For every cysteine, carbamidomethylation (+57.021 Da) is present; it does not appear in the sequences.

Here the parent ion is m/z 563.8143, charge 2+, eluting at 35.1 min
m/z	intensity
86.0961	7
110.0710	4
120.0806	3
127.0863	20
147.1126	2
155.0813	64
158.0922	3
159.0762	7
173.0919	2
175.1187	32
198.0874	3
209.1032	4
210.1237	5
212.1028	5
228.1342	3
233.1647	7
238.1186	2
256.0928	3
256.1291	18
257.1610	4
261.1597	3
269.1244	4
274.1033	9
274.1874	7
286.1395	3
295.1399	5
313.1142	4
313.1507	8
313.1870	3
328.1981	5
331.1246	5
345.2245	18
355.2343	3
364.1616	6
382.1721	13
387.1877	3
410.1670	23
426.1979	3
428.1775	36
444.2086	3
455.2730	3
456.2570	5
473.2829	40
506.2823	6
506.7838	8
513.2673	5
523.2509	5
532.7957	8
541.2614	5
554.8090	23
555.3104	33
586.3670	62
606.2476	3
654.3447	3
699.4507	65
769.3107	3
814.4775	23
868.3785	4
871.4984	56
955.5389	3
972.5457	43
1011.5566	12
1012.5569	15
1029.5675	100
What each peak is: 175.1187 y1 +R, 274.1874 y2 +V, 345.2245 y3 +A, 473.2829 y4 +Q, 586.3670 y5 +I, 699.4507 y6 +I, 814.4775 y7 +D, 871.4984 y8 +G, 972.5457 y9 +T, 1029.5675 y10 +G, 155.0813 b2 +PG, 256.1291 b3 +T, 313.1507 b4 +G, 428.1775 b5 +D, 541.2614 b6 +I, 654.3447 b7 +I, 158.0922 y1-NH3, 257.1610 y2-NH3, 328.1981 y3-NH3, 455.2730 y4-H2O, 456.2570 y4-NH3, 1011.5566 y10-H2O, 506.2823 y10-H2O^2, 238.1186 b3-H2O, 295.1399 b4-H2O, 410.1670 b5-H2O, 523.2509 b6-H2O, 127.0863 a2, 228.1342 a3, 513.2673 a6, 554.8090 p-H2O^2, 159.0762 internal GT, 256.0928 internal TGD-H2O, 274.1033 internal TGD, 286.1395 internal GDI, 313.1870 internal IQA, 331.1246 internal GTGD, 355.2343 internal IIQ, 387.1877 internal TGDI, 86.0961 Imm-L/I, 506.7838 y10-H2O^2 M+1, 1012.5569 y10-H2O M+1
Sequence: PGTGDIIQAVR [99%]
PTMs: none; Elemental formula: C48H83N15O16; Theoretical neutral mass: 1125.6142 Da; Matched intensity: 86%; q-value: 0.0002; Protein's organism: Prevotella intermedia; Cleavage: one end was not made by the enzyme; Residues whose order the peaks leave open: none

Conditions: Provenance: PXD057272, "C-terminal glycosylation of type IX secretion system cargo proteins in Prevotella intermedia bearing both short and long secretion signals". Source organism: Prevotella intermedia ATCC 25611 = DSM 20706. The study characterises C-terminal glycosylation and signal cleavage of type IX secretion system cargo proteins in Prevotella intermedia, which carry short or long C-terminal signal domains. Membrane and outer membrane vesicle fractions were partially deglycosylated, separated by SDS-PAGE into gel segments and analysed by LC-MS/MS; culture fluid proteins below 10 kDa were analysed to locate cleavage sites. Sample details: strain: ATCC 25611; medium: brain-heart infusion and tryptic soy broth with hemin, vitamin K and cysteine; time: 24 h growth. The digest was prepared with trypsin. The instrument in this experiment was Orbitrap Fusion Lumos.